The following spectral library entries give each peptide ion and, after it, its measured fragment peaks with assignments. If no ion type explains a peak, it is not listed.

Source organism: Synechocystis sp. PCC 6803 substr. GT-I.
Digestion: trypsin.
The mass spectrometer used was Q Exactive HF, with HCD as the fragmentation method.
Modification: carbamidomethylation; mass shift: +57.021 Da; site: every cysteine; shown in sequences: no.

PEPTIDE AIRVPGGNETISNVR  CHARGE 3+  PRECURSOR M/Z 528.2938
mass=155.081;height=21 "internal PG"
mass=157.134;height=204 "a2"
mass=158.092;height=18 "y1-NH3"
mass=175.119;height=129 "y1"
mass=185.129;height=65 "b2"
mass=187.145;height=89 "internal TI-CO"
mass=202.083;height=20 "internal SN"
mass=213.087;height=51 "internal ET-H2O"
mass=215.139;height=40 "internal TI"
mass=226.082;height=14 "internal NE-H2O"
mass=231.098;height=23 "internal ET"
mass=244.093;height=21 "internal NE"
mass=257.161;height=21 "y2-NH3"
mass=269.178;height=15 "b5 2+"
mass=274.187;height=44 "y2"
mass=294.677;height=41 "y5 2+"
mass=326.146;height=36 "internal PGGN"
mass=326.200;height=14 "b7 2+"
mass=336.196;height=18 "y6-H2O 2+"
mass=341.230;height=90 "b3"
mass=371.203;height=16 "y3-NH3"
mass=383.222;height=68 "b8 2+"
mass=388.231;height=109 "y3"
mass=412.303;height=65 "a4"
mass=438.739;height=18 "b9-H2O 2+"
mass=439.229;height=49 "b9-NH3 2+"
mass=440.298;height=228 "b4"
mass=447.743;height=109 "b9 2+"
mass=455.189;height=39 "internal PGGNE"
mass=457.743;height=15 "y8-H2O 2+"
mass=458.235;height=42 "y4-NH3"
mass=475.263;height=999 "y4"
mass=489.262;height=77 "b10-H2O 2+"
mass=489.756;height=53 "b10-NH3 2+"
mass=498.268;height=47 "b10 2+"
mass=522.290;height=57 "prec-H2O 3+"
mass=588.347;height=638 "y5"
mass=594.374;height=74 "b6"
mass=623.398;height=23 "a7"
mass=651.394;height=207 "b7"
mass=671.381;height=13 "y6-H2O"
mass=689.395;height=466 "y6"
mass=690.872;height=18 "y13-H2O 2+"
mass=699.876;height=62 "y13 2+"
mass=737.438;height=40 "a8"
mass=765.438;height=297 "b8"
mass=800.424;height=57 "y7-H2O"
mass=818.437;height=88 "y7"
mass=866.486;height=62 "a9"
mass=894.477;height=191 "b9"
mass=977.518;height=83 "b10-H2O"
mass=995.528;height=95 "b10"
Confidence in the match: near certain, 99%

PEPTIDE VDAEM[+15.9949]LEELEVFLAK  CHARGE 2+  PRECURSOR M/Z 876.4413
mass=129.102;height=135 "y1-H2O"
mass=130.086;height=99 "y1-NH3"
mass=147.113;height=209 "y1"
mass=187.071;height=70 "internal DA"
mass=187.108;height=97 "a2"
mass=200.140;height=63 "y2-H2O"
mass=201.087;height=219 "internal AE"
mass=201.124;height=68 "y2-NH3"
mass=215.103;height=591 "b2"
mass=218.150;height=425 "y2"
mass=233.132;height=107 "internal M[+15.9949]L-CO"
mass=243.134;height=115 "internal LE"
mass=259.076;height=118 "internal EM[+15.9949]-H2O"
mass=261.127;height=106 "internal M[+15.9949]L"
mass=261.160;height=56 "internal FL"
mass=277.086;height=192 "internal EM[+15.9949]"
mass=286.140;height=446 "b3"
mass=316.114;height=162 "internal DAE"
mass=330.112;height=73 "internal AEM[+15.9949]-H2O"
mass=331.234;height=324 "y3"
mass=348.123;height=245 "internal AEM[+15.9949]"
mass=372.159;height=71 "internal EM[+15.9949]L-H2O"
mass=387.188;height=91 "a4"
mass=390.171;height=103 "internal EM[+15.9949]L"
mass=415.183;height=233 "b4"
mass=463.150;height=309 "internal DAEM[+15.9949]"
mass=478.303;height=576 "y4"
mass=498.220;height=65 "b5-CH4SO"
mass=519.211;height=56 "internal EM[+15.9949]LE"
mass=544.209;height=64 "b5-H2O"
mass=562.218;height=175 "b5"
mass=577.372;height=285 "y5"
mass=611.306;height=114 "b6-CH4SO"
mass=675.301;height=86 "b6"
mass=706.414;height=354 "y6"
mass=740.346;height=58 "b7-CH4SO"
mass=804.344;height=64 "b7"
mass=819.498;height=351 "y7"
mass=844.445;height=169 "prec-CH4SO 2+"
mass=930.531;height=74 "y8-H2O"
mass=948.541;height=579 "y8"
mass=1046.471;height=69 "b9"
mass=1059.571;height=132 "y9-H2O"
mass=1077.584;height=999 "y9"
mass=1175.516;height=100 "b10"
mass=1190.668;height=760 "y10"
mass=1273.707;height=181 "y11-CH4SO"
mass=1337.702;height=264 "y11"
mass=1402.751;height=56 "y12-CH4SO"
Confidence in the match: near certain, 99%

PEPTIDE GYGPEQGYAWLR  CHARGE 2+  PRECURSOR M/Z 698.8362
mass=101.071;height=34 "Imm-Q"
mass=102.055;height=46 "Imm-E"
mass=127.087;height=219 "internal GP-CO"
mass=136.076;height=175 "Imm-Y"
mass=155.081;height=279 "internal GP"
mass=175.119;height=295 "y1"
mass=193.097;height=427 "a2"
mass=199.108;height=109 "internal PE-CO"
mass=221.092;height=172 "b2"
mass=227.103;height=243 "internal PE"
mass=240.098;height=38 "internal EQ-H2O"
mass=258.108;height=35 "internal EQ"
mass=266.114;height=34 "internal GPE-H2O"
mass=271.176;height=22 "y2-NH3"
mass=278.113;height=88 "b3"
mass=284.124;height=230 "internal GPE"
mass=288.203;height=173 "y2"
mass=355.161;height=112 "internal PEQ"
mass=412.182;height=106 "internal GPEQ"
mass=474.282;height=198 "y3"
mass=476.214;height=33 "a5"
mass=486.197;height=66 "b5-H2O"
mass=504.207;height=25 "b5"
mass=545.319;height=314 "y4"
mass=551.278;height=49 "y9-H2O 2+"
mass=551.772;height=96 "y9-NH3 2+"
mass=560.283;height=418 "y9 2+"
mass=579.788;height=22 "y10-H2O 2+"
mass=580.283;height=46 "y10-NH3 2+"
mass=588.793;height=211 "y10 2+"
mass=604.272;height=18 "a6"
mass=614.257;height=33 "b6-H2O"
mass=615.241;height=33 "b6-NH3"
mass=632.267;height=29 "b6"
mass=689.830;height=64 "prec-H2O 2+"
mass=708.383;height=199 "y5"
mass=765.404;height=999 "y6"
mass=876.437;height=98 "y7-NH3"
mass=893.463;height=547 "y7"
mass=1004.494;height=61 "y8-H2O"
mass=1022.505;height=235 "y8"
mass=1102.525;height=22 "y9-NH3"
mass=1119.558;height=174 "y9"
mass=1159.558;height=18 "y10-NH3"
mass=1176.579;height=255 "y10"
Confidence in the match: near certain, 99%

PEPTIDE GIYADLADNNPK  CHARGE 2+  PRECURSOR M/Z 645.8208
mass=129.102;height=19 "y1-H2O"
mass=136.076;height=999 "Imm-Y"
mass=143.118;height=407 "a2"
mass=147.113;height=21 "y1"
mass=171.113;height=125 "b2"
mass=201.124;height=22 "internal DL-CO"
mass=207.113;height=169 "internal YA-CO"
mass=226.155;height=22 "y2-H2O"
mass=229.093;height=10 "internal NN"
mass=229.118;height=21 "internal DL"
mass=235.108;height=137 "internal YA"
mass=244.166;height=142 "y2"
mass=249.160;height=20 "internal IY-CO"
mass=277.155;height=15 "internal IY"
mass=300.156;height=28 "internal ADL"
mass=334.176;height=245 "b3"
mass=341.182;height=34 "y3-NH3"
mass=350.135;height=205 "internal YAD"
mass=358.209;height=49 "y3"
mass=377.219;height=18 "a4"
mass=405.213;height=35 "b4"
mass=415.157;height=21 "internal ADNN"
mass=455.225;height=25 "y4-NH3"
mass=463.220;height=18 "internal IYAD"
mass=472.252;height=130 "y4"
mass=492.247;height=14 "a5"
mass=502.231;height=15 "b5-H2O"
mass=520.241;height=32 "b5"
mass=560.769;height=10 "y10 2+"
mass=570.251;height=22 "y5-NH3"
mass=587.279;height=167 "y5"
mass=636.818;height=18 "prec-H2O 2+"
mass=641.291;height=17 "y6-NH3"
mass=658.316;height=368 "y6"
mass=754.378;height=15 "y7-NH3"
mass=771.400;height=218 "y7"
mass=869.403;height=20 "y8-NH3"
mass=886.427;height=450 "y8"
mass=939.457;height=10 "y9-H2O"
mass=940.443;height=21 "y9-NH3"
mass=957.464;height=333 "y9"
mass=1103.506;height=12 "y10-NH3"
mass=1120.528;height=140 "y10"
Confidence in the match: near certain, 99%

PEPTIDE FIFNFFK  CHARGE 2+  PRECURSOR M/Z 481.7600
mass=84.081;height=84 "Imm-K-NH3"
mass=86.097;height=828 "Imm-L/I"
mass=120.081;height=999 "Imm-F"
mass=129.102;height=100 "y1-H2O"
mass=130.086;height=105 "y1-NH3"
mass=147.113;height=136 "y1"
mass=233.165;height=694 "a2"
mass=234.124;height=17 "internal FN-CO"
mass=261.160;height=93 "b2"
mass=262.119;height=225 "internal FN"
mass=267.150;height=24 "internal FF-CO"
mass=276.171;height=27 "y2-H2O"
mass=294.181;height=170 "y2"
mass=295.144;height=15 "internal FF"
mass=375.203;height=21 "internal IFN"
mass=409.187;height=198 "internal FNF"
mass=441.250;height=99 "y3"
mass=494.277;height=11 "a4"
mass=522.272;height=11 "b4"
mass=538.267;height=24 "y4-NH3"
mass=555.294;height=73 "y4"
mass=685.337;height=16 "y5-NH3"
mass=702.362;height=395 "y5"
mass=815.447;height=51 "y6"
Confidence in the match: near certain, 99%

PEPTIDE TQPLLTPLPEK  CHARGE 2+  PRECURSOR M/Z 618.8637
mass=86.097;height=275 "Imm-L/I"
mass=101.072;height=41 "Imm-Q"
mass=102.055;height=32 "Imm-E"
mass=129.102;height=49 "y1-H2O"
mass=130.087;height=21 "y1-NH3"
mass=147.113;height=76 "y1"
mass=183.149;height=293 "internal PL-CO"
mass=187.144;height=35 "internal LT-CO"
mass=199.181;height=37 "internal LL-CO"
mass=202.119;height=88 "a2"
mass=211.144;height=260 "internal PL"
mass=212.103;height=87 "b2-H2O"
mass=213.088;height=34 "b2-NH3"
mass=215.139;height=67 "internal LT"
mass=227.103;height=39 "internal PE"
mass=227.176;height=12 "internal LL"
mass=230.114;height=732 "b2"
mass=276.156;height=22 "y2"
mass=294.182;height=22 "internal LTP-H2O"
mass=312.192;height=24 "internal LTP"
mass=324.228;height=105 "internal PLL"
mass=355.198;height=36 "y3-H2O"
mass=373.208;height=330 "y3"
mass=425.276;height=116 "internal PLLT"
mass=437.241;height=21 "internal PLPE"
mass=486.293;height=26 "y4"
mass=495.304;height=43 "y9-H2O 2+"
mass=504.311;height=357 "y9 2+"
mass=522.329;height=33 "internal PLLTP"
mass=559.337;height=28 "y10-H2O 2+"
mass=583.345;height=363 "y5"
mass=635.413;height=112 "internal PLLTPL"
mass=684.393;height=227 "y6"
mass=779.467;height=23 "y7-H2O"
mass=797.477;height=295 "y7"
mass=910.561;height=104 "y8"
mass=989.611;height=47 "y9-H2O"
mass=1007.614;height=999 "y9"
Confidence in the match: near certain, 99%